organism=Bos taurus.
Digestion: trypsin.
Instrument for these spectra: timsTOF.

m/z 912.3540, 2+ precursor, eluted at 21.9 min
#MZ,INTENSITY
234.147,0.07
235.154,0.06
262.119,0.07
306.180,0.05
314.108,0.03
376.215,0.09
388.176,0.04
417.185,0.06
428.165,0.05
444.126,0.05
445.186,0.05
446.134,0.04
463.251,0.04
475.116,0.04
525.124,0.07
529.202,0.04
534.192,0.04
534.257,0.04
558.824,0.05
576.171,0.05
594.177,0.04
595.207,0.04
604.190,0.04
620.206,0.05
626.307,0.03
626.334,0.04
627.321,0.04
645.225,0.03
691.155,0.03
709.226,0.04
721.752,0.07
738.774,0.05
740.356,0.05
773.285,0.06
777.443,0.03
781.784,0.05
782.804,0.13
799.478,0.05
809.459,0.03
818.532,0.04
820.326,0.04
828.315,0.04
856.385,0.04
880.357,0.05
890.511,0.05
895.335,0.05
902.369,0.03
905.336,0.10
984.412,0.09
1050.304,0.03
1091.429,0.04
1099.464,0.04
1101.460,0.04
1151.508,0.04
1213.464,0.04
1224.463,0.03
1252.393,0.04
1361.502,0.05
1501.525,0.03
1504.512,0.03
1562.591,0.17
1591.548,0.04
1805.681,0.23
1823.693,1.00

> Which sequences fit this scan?
#1 NFSNM(ox)DDEDNYSAASK [confident]

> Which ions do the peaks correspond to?
1823.693 [precursor], 1562.591 [y14], 376.215 [y4], 984.412 [y9], 262.119 [b2], 234.147 [y2], 773.285 [y14-NH3 2+], 740.356 [y7], 445.186 [b4-H2O], 781.784 [y14 2+], 880.357 [precursor-CH4SO 2+], 1361.502 [y12], 1099.464 [y10], 463.251 [y5], 1501.525 [b13-H2O], 626.307 [y6]

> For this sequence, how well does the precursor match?
Compared with the calculated m/z (912.3549), the error amounts to -1.0 ppm.

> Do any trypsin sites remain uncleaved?
None.